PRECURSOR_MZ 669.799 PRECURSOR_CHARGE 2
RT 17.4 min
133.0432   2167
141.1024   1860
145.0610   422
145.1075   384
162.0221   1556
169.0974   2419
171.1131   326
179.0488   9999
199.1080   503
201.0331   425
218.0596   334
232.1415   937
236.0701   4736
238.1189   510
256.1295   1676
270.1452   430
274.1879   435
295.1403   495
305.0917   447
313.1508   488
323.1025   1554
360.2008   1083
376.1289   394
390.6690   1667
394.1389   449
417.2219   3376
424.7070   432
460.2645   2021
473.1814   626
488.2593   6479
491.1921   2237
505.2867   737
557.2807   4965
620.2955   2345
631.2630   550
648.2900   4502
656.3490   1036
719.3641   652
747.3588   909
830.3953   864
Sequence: [iTRAQ4plex]-SQGAC[Carbamidomethyl]VTPASGC[Carbamidomethyl] (high)
PTMs: an iTRAQ 4-plex tag on the N-terminus, carbamidomethylation on C5 and carbamidomethylation on C12; Molecular formula: C49[13C]3H87N16[15N]O20S2; Theoretical neutral mass: 1337.5826 Da; Explained intensity: 82%; Bond coverage: 11 of 11; Species: Homo sapiens
Assignments:
133.0432   2167 imm(C(cam))
141.1024   1860 int(PA-CO)
145.0610   422 int(SG)
145.1075   384 n/a
162.0221   1556 n/a
169.0974   2419 int(PA)
171.1131   326 int(TP-CO)
179.0488   9999 y1
199.1080   503 int(TP)
201.0331   425 n/a
218.0596   334 y2-H2O
232.1415   937 b1
236.0701   4736 y2
238.1189   510 int(PAS-H2O)
256.1295   1676 int(PAS)
270.1452   430 int(TPA)
274.1879   435 n/a
295.1403   495 n/a
305.0917   447 y3-H2O
313.1508   488 int(PASG)
323.1025   1554 y3
360.2008   1083 b2
376.1289   394 y4-H2O
390.6690   1667 n/a
394.1389   449 y4
417.2219   3376 b3
424.7070   432 n/a
460.2645   2021 a4
473.1814   626 y5-H2O
488.2593   6479 b4
491.1921   2237 y5
505.2867   737 n/a
557.2807   4965 n/a
620.2955   2345 a5
631.2630   550 b5-NH3
648.2900   4502 b5
656.3490   1036 n/a
719.3641   652 a6
747.3588   909 b6
830.3953   864 b7-H2O

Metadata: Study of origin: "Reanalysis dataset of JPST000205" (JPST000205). Sample source (organism): Homo sapiens. Digestion of the proteins employed trypsin. The instrument was LTQ Orbitrap Velos.